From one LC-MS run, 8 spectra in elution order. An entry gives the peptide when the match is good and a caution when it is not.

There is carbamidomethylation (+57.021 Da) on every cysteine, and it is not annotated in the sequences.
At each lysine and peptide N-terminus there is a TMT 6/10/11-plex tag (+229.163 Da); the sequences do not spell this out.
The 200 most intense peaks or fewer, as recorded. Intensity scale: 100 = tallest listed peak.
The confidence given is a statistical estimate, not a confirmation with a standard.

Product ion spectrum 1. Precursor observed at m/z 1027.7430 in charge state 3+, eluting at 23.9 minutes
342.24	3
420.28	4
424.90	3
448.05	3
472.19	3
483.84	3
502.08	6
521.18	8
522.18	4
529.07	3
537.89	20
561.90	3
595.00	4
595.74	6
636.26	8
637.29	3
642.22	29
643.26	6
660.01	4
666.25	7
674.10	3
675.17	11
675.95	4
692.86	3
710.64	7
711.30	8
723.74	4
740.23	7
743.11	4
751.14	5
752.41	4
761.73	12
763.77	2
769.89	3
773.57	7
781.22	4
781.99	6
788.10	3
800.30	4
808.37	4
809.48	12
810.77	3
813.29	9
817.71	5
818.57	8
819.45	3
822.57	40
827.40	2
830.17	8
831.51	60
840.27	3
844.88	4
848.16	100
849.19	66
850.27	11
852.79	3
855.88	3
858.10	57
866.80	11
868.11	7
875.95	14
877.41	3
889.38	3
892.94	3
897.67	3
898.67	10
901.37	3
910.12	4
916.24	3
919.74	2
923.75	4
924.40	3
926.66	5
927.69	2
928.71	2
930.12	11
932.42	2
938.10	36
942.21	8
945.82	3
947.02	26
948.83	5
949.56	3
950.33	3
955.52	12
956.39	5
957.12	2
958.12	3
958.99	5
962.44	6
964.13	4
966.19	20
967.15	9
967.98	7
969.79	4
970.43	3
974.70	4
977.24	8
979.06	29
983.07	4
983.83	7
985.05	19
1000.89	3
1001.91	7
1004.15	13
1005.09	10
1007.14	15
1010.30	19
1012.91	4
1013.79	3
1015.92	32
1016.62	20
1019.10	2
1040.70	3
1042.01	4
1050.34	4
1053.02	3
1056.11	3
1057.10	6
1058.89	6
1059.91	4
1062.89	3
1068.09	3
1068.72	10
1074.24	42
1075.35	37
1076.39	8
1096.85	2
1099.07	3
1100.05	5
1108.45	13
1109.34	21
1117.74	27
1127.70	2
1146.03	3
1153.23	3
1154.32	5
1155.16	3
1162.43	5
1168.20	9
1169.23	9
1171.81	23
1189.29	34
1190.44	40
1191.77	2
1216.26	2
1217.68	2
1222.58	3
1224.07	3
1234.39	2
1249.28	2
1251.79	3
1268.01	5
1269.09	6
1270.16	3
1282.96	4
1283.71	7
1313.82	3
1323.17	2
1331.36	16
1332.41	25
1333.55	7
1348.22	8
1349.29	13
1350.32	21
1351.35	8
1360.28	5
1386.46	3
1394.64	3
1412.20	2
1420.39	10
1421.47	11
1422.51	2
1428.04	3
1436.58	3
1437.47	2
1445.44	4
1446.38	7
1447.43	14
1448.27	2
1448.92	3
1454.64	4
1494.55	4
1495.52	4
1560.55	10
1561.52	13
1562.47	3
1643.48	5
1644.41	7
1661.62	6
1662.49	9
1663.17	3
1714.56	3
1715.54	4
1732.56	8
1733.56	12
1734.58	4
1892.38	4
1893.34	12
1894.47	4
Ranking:
  QNSTPESDY(ph)DNTACDPEPDDTGSTR (50%)
  QNST(ph)PESDYDNTACDPEPDDTGSTR (20%)
  QNS(ph)TPESDYDNTACDPEPDDTGSTR (20%)
  QNSTPES(ph)DYDNTACDPEPDDTGSTR (10%)
Measured neutral mass: 3080.207 Da
Marked peaks (top candidate):
b2+	472.19
y5+	521.18
y10++	537.89
y6+	636.26
y6+ 13C	637.29
b4-H2O+	642.22
b4-H2O+ 13C	643.26
y12++	675.17
y7+	751.14
y14++	761.73
b12-H2O++	822.57
b12++	831.51
y8+	848.16
y8+ 13C	849.19
b13++ or y16-H2O++	866.80
y16++	875.95
b14-H2O++	938.10
b14++	947.02
y9+	977.24
b15++	1004.15
y10+	1074.24
b17-H2O++	1108.45
b17++	1117.74
y11+	1189.29
b9+ or b21++	1331.36
y12+	1349.29
y13+	1420.39
b10+	1446.38
b11+	1560.55
b12+	1661.62
b13+	1732.56

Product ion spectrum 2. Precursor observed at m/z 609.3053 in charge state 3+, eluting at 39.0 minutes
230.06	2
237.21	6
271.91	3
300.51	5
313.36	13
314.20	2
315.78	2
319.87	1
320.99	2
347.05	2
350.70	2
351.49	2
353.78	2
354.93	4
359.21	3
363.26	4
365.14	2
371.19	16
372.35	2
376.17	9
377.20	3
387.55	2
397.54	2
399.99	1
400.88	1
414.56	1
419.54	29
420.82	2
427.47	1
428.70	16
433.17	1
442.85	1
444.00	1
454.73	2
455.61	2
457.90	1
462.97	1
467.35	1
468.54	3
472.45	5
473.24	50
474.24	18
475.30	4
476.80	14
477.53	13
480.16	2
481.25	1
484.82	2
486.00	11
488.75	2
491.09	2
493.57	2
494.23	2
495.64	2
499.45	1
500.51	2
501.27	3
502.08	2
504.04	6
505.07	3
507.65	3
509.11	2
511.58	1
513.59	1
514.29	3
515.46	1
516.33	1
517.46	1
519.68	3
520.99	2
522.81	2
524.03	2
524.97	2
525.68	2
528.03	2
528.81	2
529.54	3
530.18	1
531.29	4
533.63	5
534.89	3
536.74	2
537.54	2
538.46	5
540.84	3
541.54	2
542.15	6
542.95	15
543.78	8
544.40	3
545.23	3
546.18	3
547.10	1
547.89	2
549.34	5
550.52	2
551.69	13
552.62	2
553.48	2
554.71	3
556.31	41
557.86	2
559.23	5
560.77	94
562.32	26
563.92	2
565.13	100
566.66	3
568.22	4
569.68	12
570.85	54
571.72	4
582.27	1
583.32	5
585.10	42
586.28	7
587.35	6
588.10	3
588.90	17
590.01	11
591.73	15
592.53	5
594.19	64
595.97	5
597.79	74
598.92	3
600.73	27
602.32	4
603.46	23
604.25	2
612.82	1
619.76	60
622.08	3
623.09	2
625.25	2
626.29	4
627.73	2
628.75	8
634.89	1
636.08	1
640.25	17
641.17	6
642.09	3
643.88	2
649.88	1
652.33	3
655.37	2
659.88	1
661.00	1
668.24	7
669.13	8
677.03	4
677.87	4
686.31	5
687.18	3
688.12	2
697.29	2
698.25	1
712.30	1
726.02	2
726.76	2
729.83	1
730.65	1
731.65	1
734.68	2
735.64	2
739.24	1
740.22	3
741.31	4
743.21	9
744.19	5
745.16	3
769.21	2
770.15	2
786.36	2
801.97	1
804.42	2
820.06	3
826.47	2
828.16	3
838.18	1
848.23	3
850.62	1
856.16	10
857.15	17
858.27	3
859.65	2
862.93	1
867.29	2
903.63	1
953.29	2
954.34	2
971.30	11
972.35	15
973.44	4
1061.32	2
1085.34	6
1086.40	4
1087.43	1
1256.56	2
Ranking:
  EPETGLDNTS(ph)PK (98%)
Modified residues: phosphorylation on S10 | Elemental formula: C69[13C]8H127N16[15N]2O30P | Measured neutral mass: 1824.894 Da
Marked peaks:
y4++	371.19
y1+	376.17
b6++	428.70
y2+	473.24
y2+ 13C	474.24
y6-H2O++	476.80
y6++ or b7++	486.00
y8++	570.85
b3+	585.10
b3+ 13C	586.28
b9++	594.19
prec-H2O+++	603.46
b10-H3PO4++	628.75
y3+	640.25
y3+ 13C	641.17
b4+	686.31
b4+ 13C	687.18
y4+	741.31
b5+	743.21
b5+ 13C	744.19
b6+	856.16
b7+	971.30

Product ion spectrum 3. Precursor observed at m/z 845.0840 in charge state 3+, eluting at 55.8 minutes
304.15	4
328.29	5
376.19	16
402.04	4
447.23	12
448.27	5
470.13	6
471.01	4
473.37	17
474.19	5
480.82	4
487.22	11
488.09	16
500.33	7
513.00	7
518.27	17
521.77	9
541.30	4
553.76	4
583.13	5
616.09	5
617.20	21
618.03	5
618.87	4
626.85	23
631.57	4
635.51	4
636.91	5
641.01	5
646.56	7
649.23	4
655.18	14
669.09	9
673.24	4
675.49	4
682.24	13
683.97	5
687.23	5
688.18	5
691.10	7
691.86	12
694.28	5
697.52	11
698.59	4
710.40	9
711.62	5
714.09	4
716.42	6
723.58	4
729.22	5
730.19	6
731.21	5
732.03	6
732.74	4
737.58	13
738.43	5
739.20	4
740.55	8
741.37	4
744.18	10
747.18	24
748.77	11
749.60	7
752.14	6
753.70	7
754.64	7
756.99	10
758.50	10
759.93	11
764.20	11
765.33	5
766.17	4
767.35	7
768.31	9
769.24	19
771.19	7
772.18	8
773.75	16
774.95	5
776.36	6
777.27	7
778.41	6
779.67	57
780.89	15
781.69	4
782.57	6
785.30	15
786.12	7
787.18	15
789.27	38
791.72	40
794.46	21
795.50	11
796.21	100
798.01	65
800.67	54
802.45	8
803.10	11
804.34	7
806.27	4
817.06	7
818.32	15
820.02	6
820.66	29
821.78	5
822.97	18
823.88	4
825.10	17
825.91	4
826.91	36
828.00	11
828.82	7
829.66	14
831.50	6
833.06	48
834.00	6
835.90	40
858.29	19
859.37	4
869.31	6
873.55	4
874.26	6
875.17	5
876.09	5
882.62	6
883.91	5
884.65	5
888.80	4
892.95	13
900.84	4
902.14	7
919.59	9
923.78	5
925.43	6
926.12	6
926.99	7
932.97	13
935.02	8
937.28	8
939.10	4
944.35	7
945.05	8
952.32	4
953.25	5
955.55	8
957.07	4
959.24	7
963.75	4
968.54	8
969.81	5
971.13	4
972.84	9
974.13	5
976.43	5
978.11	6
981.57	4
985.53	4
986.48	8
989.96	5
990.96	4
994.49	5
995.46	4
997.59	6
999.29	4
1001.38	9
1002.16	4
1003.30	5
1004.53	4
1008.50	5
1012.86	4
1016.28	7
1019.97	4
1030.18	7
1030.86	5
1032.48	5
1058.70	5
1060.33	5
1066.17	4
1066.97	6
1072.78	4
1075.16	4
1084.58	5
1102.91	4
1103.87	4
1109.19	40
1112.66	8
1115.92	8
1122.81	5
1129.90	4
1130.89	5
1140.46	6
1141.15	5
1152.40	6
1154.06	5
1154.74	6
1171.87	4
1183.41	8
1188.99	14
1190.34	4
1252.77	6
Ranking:
  HLSS(ph)TSDDEPLSSVNHAAK (35%)
  HLSSTS(ph)DDEPLSSVNHAAK (25%)
  HLS(ph)STSDDEPLSSVNHAAK (25%)
  HLSST(ph)SDDEPLSSVNHAAK (10%)
Measured neutral mass: 2532.230 Da
Marked peaks (top candidate):
y1+	376.19
y2+	447.23
y2+ 13C	448.27
y3+	518.27
y8++	521.77
y10++	626.85
y4+	655.18
y11++	691.86
b11-H3PO4++	697.52
y12++	748.77
y5+	769.24
b13++	833.06
y16-H3PO4++	935.02
y7+	955.55
b8+	1152.40
b9-H3PO4+	1183.41

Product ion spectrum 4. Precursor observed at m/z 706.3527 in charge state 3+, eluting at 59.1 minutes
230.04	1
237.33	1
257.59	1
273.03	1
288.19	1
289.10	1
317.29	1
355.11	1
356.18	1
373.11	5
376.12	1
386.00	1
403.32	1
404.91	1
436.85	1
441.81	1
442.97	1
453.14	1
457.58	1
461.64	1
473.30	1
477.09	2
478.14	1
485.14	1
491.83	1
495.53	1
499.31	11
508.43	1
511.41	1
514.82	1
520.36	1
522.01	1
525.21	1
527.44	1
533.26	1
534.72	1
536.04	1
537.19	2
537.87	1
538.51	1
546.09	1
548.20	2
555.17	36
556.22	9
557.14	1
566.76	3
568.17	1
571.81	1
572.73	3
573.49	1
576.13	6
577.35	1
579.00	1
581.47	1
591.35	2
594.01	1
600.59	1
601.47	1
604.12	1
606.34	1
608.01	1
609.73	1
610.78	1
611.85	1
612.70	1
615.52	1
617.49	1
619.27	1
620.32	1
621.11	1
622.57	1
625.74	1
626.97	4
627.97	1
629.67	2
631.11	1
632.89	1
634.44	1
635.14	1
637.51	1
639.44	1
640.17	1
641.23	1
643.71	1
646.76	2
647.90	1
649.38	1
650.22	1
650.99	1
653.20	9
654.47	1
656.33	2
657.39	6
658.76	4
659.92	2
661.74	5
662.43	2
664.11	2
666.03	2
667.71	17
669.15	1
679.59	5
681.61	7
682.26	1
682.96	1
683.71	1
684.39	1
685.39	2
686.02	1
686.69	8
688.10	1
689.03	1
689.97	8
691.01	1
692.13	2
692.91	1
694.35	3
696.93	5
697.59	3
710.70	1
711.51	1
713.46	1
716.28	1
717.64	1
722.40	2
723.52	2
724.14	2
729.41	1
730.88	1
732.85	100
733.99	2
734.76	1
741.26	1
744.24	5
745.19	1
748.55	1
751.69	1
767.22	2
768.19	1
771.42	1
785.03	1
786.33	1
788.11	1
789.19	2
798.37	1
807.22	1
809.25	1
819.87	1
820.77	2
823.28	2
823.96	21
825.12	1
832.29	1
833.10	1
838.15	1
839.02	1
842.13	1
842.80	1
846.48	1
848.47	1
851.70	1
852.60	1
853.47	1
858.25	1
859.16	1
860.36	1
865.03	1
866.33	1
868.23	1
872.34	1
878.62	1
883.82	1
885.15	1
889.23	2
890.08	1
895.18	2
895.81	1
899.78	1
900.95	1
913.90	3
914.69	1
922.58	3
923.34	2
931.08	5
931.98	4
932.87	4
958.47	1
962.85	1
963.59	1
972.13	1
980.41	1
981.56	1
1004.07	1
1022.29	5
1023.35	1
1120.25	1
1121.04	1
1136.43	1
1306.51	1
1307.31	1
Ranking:
  SCVPAPRPSAPDLS(ph)PTR (99%)
Modified residues: phosphorylation on S14 | Elemental formula: C84[13C]4H147N25[15N]O30PS | Measured neutral mass: 2116.036 Da
Marked peaks:
y3+	373.11
b2+	477.09
b2+ 13C	478.14
b7++	499.31
y5-H3PO4+	555.17
y5-H3PO4+ 13C	556.22
b3+	576.13
b10++	626.97
y5+	653.20
y14-H3PO4++	722.40
b12++	732.85
b5+	744.24
b5+ 13C	745.19
b14-H3PO4++	823.96
y10-H3PO4+	1022.29

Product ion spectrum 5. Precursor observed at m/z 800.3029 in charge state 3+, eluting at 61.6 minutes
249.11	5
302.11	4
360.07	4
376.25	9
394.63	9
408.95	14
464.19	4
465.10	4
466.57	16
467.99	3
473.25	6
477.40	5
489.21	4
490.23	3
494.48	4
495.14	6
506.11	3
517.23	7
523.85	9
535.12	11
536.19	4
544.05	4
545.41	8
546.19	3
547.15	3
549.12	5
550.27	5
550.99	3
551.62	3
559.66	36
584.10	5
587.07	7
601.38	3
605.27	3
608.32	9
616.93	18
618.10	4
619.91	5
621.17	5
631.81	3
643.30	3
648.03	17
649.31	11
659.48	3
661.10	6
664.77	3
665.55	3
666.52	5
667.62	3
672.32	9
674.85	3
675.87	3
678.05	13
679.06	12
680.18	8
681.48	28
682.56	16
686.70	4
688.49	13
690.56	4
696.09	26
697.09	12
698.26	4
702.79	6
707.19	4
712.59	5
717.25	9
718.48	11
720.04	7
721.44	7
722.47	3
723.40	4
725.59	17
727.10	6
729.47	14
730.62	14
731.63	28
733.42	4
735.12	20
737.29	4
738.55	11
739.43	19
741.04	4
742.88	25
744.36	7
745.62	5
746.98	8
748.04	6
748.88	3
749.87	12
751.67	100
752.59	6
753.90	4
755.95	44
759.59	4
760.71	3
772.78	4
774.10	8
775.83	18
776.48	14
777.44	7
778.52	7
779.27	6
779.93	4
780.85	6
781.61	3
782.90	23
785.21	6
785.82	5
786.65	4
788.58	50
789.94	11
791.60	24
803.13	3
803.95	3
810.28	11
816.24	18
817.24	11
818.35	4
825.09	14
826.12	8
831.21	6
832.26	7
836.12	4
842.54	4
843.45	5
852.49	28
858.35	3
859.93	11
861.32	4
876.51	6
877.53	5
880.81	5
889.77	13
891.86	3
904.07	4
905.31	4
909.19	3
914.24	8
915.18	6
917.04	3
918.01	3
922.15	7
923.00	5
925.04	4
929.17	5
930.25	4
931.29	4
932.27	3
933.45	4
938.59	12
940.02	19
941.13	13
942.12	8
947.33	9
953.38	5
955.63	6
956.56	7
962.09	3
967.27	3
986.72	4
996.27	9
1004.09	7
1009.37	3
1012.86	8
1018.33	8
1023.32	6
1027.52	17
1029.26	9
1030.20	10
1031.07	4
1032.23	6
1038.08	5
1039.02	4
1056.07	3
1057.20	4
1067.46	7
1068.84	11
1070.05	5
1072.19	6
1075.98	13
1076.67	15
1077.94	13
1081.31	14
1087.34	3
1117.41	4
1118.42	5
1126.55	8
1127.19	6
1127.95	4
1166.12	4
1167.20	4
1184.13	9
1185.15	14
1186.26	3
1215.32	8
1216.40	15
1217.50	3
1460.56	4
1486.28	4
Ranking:
  YAALS(ph)VDGEDEDEGDDCTE (90%)
Modified residues: phosphorylation on S5 | Elemental formula: C90[13C]4H141N21[15N]O47PS | Measured neutral mass: 2397.887 Da
Marked peaks:
y3+	408.95
b2+	464.19
y4+	523.85
b3+	535.12
b3+ 13C	536.19
b9-H3PO4++	559.66
b9++	608.32
b10-H3PO4++	616.93
b4+ or y11-H2O++	648.03
y6-H2O+	678.05
y6+	696.09
y6+ 13C	697.09
b5-H3PO4+	717.25
b12-H3PO4++	738.55
b6-H3PO4+	816.24
b6-H3PO4+ 13C	817.24
y7+	825.09
y7+ 13C	826.12
b13++	852.49
b6+	914.24
b7-H3PO4+	931.29
b7-H3PO4+ 13C	932.27
y8+	940.02
y8+ 13C	941.13
b7+	1029.26
b17++	1075.98
y10+	1184.13
b9+	1215.32

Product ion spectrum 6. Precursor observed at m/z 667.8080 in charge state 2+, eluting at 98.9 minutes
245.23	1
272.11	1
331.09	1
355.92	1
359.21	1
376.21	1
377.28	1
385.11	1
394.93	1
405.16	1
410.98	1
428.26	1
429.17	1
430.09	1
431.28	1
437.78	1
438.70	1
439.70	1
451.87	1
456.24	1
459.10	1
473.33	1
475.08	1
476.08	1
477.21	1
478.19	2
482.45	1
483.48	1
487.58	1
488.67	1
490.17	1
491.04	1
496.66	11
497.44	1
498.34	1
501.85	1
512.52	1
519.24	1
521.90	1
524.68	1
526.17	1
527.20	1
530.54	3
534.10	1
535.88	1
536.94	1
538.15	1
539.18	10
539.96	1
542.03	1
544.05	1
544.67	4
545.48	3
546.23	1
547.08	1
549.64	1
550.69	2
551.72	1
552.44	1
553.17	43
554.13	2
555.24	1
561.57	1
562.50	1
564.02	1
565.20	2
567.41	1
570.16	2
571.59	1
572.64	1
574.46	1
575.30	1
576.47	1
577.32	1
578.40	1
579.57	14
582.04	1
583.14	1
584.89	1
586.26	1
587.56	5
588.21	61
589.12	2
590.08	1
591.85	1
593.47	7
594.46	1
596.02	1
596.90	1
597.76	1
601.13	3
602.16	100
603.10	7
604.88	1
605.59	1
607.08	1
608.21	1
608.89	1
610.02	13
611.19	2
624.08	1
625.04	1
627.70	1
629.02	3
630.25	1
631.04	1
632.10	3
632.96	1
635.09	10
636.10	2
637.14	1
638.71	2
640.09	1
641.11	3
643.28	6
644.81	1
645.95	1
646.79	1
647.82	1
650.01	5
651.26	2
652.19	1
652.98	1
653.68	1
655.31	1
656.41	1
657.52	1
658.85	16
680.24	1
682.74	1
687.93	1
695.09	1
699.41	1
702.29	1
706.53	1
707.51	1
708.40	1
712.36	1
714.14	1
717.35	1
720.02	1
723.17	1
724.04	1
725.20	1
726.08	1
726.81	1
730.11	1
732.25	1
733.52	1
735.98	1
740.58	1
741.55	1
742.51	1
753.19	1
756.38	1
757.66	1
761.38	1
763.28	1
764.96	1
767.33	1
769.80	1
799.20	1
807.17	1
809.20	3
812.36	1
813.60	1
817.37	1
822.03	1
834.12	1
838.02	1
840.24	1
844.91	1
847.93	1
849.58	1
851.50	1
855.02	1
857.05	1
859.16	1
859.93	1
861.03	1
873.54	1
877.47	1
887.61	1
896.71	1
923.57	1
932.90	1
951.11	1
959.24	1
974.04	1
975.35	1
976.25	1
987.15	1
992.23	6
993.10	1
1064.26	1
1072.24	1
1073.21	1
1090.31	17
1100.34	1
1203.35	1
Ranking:
  TFSDES(ph)NIL (90%)
Modified residues: phosphorylation on S6 | Elemental formula: C52[13C]4H89N11[15N]O23P | Measured neutral mass: 1333.601 Da
Marked peaks:
prec-H2O++	658.85
b5+	809.20
b7-H3PO4+	992.23
b7-H3PO4+ 13C	993.10
b7+	1090.31

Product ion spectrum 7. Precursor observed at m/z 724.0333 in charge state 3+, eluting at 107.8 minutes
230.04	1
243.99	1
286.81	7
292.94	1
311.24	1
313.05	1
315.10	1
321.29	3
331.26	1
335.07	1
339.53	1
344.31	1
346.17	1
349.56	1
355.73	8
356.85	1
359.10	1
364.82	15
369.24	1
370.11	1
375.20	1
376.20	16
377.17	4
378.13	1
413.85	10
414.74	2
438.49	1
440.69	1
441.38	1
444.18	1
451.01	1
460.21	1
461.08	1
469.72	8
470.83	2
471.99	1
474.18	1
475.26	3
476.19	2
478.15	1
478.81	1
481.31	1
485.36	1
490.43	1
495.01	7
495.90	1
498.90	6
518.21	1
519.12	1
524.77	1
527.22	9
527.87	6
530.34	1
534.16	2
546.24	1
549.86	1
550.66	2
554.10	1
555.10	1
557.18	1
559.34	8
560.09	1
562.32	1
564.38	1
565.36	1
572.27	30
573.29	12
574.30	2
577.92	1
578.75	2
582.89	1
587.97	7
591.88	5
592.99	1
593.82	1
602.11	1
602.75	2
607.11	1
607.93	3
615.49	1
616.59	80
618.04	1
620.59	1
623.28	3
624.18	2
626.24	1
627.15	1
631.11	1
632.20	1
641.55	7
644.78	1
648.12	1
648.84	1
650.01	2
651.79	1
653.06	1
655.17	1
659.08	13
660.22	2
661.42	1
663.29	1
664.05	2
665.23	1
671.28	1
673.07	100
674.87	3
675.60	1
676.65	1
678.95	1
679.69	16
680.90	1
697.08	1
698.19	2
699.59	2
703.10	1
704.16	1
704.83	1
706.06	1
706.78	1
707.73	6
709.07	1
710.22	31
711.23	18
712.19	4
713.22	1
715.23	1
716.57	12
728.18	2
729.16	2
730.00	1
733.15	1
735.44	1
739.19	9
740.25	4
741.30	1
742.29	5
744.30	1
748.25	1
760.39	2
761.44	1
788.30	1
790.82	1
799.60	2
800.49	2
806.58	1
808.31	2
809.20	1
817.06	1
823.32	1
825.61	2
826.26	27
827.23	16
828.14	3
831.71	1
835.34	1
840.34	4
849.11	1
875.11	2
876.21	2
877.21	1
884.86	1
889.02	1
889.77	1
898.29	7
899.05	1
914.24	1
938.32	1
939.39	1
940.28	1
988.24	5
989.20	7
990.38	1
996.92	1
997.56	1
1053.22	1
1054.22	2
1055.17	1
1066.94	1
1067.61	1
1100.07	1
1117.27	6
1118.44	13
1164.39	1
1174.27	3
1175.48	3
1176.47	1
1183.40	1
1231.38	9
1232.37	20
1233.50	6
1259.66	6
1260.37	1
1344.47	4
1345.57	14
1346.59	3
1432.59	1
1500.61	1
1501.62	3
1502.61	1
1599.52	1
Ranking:
  NWTEDIEGGISS(ph)PVK (98%)
Modified residues: phosphorylation on S12 | Elemental formula: C87[13C]8H151N20[15N]2O33P | Measured neutral mass: 2169.078 Da
Marked peaks:
y3++	286.81
y4-H3PO4++	321.29
y5-H3PO4++	364.82
y1+	376.20
y1+ 13C	377.17
y5++	413.85
y2+	475.26
y7++	498.90
y8++	527.22
b7++	559.34
y3+	572.27
y3+ 13C	573.29
b8++	587.97
y9++	591.88
b9++	616.59
b10++	673.07
b11++	716.57
y5-H3PO4+	728.18
y4+	739.19
y4+ 13C	740.25
b4-H2O+	742.29
b4+	760.39
b4+ 13C	761.44
y5+	826.26
y5+ 13C	827.23
b5+	875.11
b6+	988.24
b7+	1117.27
b8+	1174.27
b9+	1231.38
b10+	1344.47

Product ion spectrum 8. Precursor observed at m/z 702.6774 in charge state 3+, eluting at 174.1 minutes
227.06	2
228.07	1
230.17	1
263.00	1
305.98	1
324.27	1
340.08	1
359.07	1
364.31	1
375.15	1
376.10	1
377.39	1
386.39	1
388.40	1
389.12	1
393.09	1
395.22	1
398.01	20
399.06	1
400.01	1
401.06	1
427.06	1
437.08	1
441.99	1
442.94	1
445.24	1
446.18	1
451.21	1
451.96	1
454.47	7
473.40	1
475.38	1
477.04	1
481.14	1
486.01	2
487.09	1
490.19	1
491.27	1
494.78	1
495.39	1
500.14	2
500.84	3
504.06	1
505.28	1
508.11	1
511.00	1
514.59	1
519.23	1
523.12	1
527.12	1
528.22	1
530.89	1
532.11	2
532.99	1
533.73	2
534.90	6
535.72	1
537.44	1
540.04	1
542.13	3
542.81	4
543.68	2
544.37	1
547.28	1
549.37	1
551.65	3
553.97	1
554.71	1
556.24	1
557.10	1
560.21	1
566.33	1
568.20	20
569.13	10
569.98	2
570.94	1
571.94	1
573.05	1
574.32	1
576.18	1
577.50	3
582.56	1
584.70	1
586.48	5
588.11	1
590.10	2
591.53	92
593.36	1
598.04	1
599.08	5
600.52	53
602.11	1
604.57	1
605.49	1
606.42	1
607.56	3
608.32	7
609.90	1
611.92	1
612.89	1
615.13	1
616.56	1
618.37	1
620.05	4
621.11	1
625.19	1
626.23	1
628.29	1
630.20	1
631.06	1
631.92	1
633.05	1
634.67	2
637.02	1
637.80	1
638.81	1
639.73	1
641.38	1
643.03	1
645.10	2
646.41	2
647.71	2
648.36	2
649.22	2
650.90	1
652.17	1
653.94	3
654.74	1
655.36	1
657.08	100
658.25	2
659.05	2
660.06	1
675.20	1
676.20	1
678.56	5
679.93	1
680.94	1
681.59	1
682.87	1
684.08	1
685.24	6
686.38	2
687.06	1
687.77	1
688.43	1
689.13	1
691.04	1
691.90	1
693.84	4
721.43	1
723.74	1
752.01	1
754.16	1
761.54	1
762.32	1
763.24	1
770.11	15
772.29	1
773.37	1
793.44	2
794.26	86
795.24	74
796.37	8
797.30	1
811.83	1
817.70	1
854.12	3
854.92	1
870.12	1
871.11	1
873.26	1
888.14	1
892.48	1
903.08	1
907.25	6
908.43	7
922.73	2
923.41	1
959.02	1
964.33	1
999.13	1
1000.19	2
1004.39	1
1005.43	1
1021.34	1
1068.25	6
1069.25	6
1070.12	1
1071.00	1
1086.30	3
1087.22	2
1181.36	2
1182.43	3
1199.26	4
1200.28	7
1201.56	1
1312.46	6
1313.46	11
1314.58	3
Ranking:
  LSSS(ph)WESLLPEPAHPF (35%)
  LSS(ph)SWESLLPEPAHPF (30%)
  LS(ph)SSWESLLPEPAHPF (25%)
  LSSSWES(ph)LLPEPAHPF (5%)
Measured neutral mass: 2105.010 Da
Marked peaks (top candidate):
y7++	398.01
y5+	568.20
y5+ 13C	569.13
b8-H2O++	591.53
b8++	600.52
b9-H2O++	647.71
b9++	657.08
b11++	770.11
y7+	794.26
y8+	907.25
b7-H2O+	1068.25
b7+	1086.30
b7+ 13C	1087.22
b8+	1199.26
b9+	1312.46

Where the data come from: In terms of species, the sample is from Mus musculus. Urea lysis, reduction/alkylation, Lys-C/trypsin digestion, TMT16plex (heart, kidney) or TMT11plex (liver) labelling with pooled reference channel, Fe-NTA phosphopeptide enrichment; nanoLC on Orbitrap Eclipse/Lumos, SPS-MS3, FAIMS. Recorded for this sample: strain: Collaborative Cross strains (mixed in multiplex); material: liver; treatment: fasted 6 hours; extract: Fe-NTA phosphopeptide enrichment; multiplexed samples: male and female mice of 58 Collaborative Cross strains plus pooled reference. The sample was digested using trypsin. Which fragmentation method? CID. Expect fragment mass errors of up to 0.5 m/z.